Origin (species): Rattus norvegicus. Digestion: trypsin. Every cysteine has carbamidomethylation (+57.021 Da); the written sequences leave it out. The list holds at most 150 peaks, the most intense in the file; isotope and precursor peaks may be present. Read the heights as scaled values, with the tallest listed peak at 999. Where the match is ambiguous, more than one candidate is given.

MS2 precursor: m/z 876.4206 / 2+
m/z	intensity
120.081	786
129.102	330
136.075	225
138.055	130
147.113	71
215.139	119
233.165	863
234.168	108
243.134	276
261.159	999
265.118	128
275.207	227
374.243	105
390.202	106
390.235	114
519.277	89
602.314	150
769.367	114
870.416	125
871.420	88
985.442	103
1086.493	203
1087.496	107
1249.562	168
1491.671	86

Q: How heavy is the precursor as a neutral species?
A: That works out to 1750.827 Da: (m/z − 1.00728) × 2.

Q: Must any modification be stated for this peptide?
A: Negative.

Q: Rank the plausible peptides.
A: LFLEYTDTSYEDKK
P(correct): 0.99

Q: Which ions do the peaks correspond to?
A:
b2	261.159
a2	233.165
F immonium	120.081
y1-H2O	129.102
internal LE	243.134
y2	275.207
Y immonium	136.075
y9	1086.493
y10	1249.562
internal YT	265.118
y7	870.416
internal LE-CO	215.139
y6	769.367
y3	390.235
a2 13C	234.168
y9 13C	1087.496
internal FLE	390.202
b3	374.243
y8	985.442
y4	519.277
y7 13C	871.420
y12	1491.671
y1	147.113

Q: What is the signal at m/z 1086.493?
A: The signal at m/z 1086.493 is annotated y9: the last 9 residues (TDTSYEDKK), charge 1+.